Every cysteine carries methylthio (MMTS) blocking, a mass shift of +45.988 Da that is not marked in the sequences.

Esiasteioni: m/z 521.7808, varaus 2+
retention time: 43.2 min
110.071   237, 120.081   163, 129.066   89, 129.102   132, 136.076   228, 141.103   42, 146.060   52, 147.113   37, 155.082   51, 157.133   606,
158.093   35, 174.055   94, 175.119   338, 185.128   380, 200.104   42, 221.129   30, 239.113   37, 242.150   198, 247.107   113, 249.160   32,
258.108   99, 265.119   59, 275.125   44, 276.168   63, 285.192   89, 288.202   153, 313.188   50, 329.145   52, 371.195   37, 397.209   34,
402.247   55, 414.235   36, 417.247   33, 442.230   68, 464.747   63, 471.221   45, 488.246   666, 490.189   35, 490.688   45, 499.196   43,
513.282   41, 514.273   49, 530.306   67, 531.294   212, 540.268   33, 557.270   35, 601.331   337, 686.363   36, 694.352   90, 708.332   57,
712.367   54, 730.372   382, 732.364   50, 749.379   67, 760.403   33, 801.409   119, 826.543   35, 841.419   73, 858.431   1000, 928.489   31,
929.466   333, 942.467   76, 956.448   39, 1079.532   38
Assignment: LAGAELPTDR 99%
Mods: none; Elemental formula: C44H75N13O16; Precursor mass error: +1.5 ppm; Bond coverage: 7 of 9; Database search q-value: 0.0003; Order taken from the database: P7-D9
Marked peaks: 175.12 y1, 488.25 y4, 601.33 y5, 730.37 y6, 801.41 y7, 858.43 y8, 929.47 y9, 185.13 b2, 242.15 b3, 313.19 b4, 442.23 b5, 158.09 y1-NH3, 471.22 y4-NH3, 712.37 y6-H2O, 157.13 a2, 285.19 a4, 414.24 a5, 129.07 AG internal, 200.10 AGA internal, 258.11 GAE internal, 329.15 AGAE internal, 371.20 GAEL internal

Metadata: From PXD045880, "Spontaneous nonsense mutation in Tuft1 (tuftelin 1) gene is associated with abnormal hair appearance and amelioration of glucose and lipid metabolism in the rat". Material from Rattus norvegicus was analysed. Sample details: strain: BXH6 recombinant inbred; material: liver; genotype: Tuft1 nonsense mutant. Enzyme: trypsin. Note that the data were acquired on Orbitrap Exploris 480 with HCD fragmentation.